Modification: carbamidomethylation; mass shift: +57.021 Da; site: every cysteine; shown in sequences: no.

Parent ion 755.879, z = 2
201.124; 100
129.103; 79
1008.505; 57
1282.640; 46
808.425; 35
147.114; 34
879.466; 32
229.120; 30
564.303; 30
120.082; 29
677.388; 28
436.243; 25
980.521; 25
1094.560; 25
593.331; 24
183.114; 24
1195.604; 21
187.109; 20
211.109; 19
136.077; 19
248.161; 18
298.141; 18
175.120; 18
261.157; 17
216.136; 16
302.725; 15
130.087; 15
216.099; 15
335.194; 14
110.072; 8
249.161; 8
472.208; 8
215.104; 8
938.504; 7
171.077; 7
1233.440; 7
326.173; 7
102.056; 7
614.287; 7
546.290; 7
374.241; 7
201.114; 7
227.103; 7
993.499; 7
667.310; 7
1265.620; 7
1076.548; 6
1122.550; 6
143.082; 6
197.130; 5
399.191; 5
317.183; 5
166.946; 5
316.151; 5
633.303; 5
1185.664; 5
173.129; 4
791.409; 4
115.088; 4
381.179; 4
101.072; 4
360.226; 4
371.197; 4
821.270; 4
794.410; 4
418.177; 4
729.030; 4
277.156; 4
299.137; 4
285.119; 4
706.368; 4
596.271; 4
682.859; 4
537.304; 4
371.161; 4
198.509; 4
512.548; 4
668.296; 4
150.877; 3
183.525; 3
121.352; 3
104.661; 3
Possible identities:
- EVSTNTAMIQTSKT, probability 0.99
Modifications: none; Monoisotopic mass: 1509.7345 Da; Matched intensity: 52%; Protein match: Keratin, type I cytoskeletal 13 (KRT13, P13646); Residues the ladder does not order: E1-V2, K13-T14
Annotation: 248.161 is y2, 335.194 is y3, 436.243 is y4, 564.303 is y5, 677.388 is y6, 808.425 is y7, 879.466 is y8, 980.521 is y9, 1094.560 is y10, 1195.604 is y11, 1282.640 is y12, 229.120 is b2, 316.151 is b3, 317.183 is y3-H2O, 546.290 is y5-H2O, 791.409 is y7-NH3, 1076.548 is y10-H2O, 1265.620 is y12-NH3, 633.303 is y12-NH3++, 211.109 is b2-H2O, 298.141 is b3-H2O, 399.191 is b4-H2O, 614.287 is b6-H2O, 102.056 is a1, 201.124 is a2, 187.109 is internal VS, 216.099 is internal TN, 216.136 is internal SK, 418.177 is internal NTAM, 101.072 is immonium Q

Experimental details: Origin (species): Homo sapiens. Sample conditions: material: saliva; clinical group: healthy. The fragments were produced by HCD.